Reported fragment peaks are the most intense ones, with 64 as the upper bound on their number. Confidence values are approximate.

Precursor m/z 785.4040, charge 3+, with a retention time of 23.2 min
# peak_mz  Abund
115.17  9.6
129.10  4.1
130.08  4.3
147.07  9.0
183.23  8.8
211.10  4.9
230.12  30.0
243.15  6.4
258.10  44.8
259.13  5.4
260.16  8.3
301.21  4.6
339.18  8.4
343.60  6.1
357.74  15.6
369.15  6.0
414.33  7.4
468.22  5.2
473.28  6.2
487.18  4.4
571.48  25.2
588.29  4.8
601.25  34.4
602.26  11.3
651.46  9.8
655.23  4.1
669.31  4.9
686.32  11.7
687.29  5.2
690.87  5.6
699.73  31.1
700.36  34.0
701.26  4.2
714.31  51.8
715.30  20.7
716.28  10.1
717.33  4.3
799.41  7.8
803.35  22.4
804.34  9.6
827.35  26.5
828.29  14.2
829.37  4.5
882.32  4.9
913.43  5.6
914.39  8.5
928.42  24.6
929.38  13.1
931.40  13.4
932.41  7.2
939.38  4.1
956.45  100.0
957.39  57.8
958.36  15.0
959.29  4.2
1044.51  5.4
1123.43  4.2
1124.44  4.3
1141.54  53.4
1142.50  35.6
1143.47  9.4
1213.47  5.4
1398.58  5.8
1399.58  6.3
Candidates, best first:
1) RC(cam)VANILEPC(cam)PLQSQDNVIK, probability 0.99
Modifications: carbamidomethylation on C2 and carbamidomethylation on C10 | Elemental formula: C99H168N30O32S2 | Share of listed intensity explained: 73% | Bonds covered: 15 of 19 | Source protein: Integrator complex subunit 4 (IntS4, Q9W3E1) | Location: 890-909 | Stretches of unproven order: R1-A4, N17-V18
Fragment assignments:
147.07,y1
260.16,y2
473.28,y4
588.29,y5
716.28,y6
803.35,y7
931.40,y8
1044.51,y9
1141.54,y10
571.48,y10 2+
651.46,y11 2+
1398.58,y12
699.73,y12 2+
487.18,b4
601.25,b5
301.21,b5 2+
714.31,b6
357.74,b6 2+
827.35,b7
414.33,b7 2+
956.45,b8
1213.47,b10
130.08,y1-NH3
243.15,y2-NH3
913.43,y8-H2O
914.39,y8-NH3
690.87,y12-H2O 2+
939.38,b8-NH3
686.32,a6
799.41,a7
928.42,a8
602.26,b5 isotope
715.30,b6 isotope
717.33,y6 isotope
804.34,y7 isotope
828.29,b7 isotope
957.39,b8 isotope
1142.50,y10 isotope
1399.58,y12 isotope

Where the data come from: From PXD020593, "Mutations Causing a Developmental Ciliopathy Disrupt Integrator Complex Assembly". The study covers Drosophila melanogaster and Homo sapiens. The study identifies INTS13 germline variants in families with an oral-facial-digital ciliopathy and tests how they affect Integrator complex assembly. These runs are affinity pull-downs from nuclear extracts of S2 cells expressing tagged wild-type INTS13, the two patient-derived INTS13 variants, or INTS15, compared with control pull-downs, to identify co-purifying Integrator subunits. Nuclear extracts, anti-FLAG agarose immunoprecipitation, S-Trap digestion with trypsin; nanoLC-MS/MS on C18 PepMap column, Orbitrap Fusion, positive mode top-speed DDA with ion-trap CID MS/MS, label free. Protease: trypsin. Analysis was carried out on Orbitrap Fusion. MS2 resolution: low (0.5 m/z tolerance).